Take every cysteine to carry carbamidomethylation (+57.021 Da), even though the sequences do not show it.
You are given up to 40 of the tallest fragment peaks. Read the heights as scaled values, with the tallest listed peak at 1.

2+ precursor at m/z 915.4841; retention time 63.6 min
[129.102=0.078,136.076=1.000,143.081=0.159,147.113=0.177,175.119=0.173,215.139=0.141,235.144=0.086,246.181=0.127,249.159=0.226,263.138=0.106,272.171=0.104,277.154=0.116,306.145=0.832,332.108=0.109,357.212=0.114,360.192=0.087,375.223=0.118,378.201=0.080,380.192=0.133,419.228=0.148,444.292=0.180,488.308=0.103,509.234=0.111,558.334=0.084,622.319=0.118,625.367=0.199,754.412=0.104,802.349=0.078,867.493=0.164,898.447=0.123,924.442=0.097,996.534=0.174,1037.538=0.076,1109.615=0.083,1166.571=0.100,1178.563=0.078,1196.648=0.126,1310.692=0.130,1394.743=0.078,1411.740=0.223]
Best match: [+43.0058]-VYLTNSLELEHIEVK - 99%
Formula: C82H132N20O27
Monoisotopic mass: 1828.9571 Da
Precursor error: -1.9 ppm
Explained intensity: 76%
Protein's organism: Homo sapiens
Fragment annotation: 129.102: y1-H2O; 136.076: Imm-Y; 143.081: b1; 147.113: y1; 215.139: int LT; 246.181: y2; 249.159: int YL-CO; 277.154: int YL; 306.145: b2; 357.212: y3-H2O; 360.192: int YLT-H2O; 375.223: y3; 378.201: int YLT; 380.192: int LEH; 419.228: b3; 488.308: y4; 509.234: int ELEH; 625.367: y5; 754.412: y6; 867.493: y7; 996.534: y8; 1109.615: y9; 1196.648: y10; 1310.692: y11; 1411.740: y12

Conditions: Derived from Homo sapiens. Sample details: clinical group: histologically normal; time: adult; material: monocytes; extract: basic reversed-phase peptide fractionation; method: basic reversed-phase fractionation, LTQ Orbitrap Elite; fraction: 13. The experiment used HCD for fragmentation.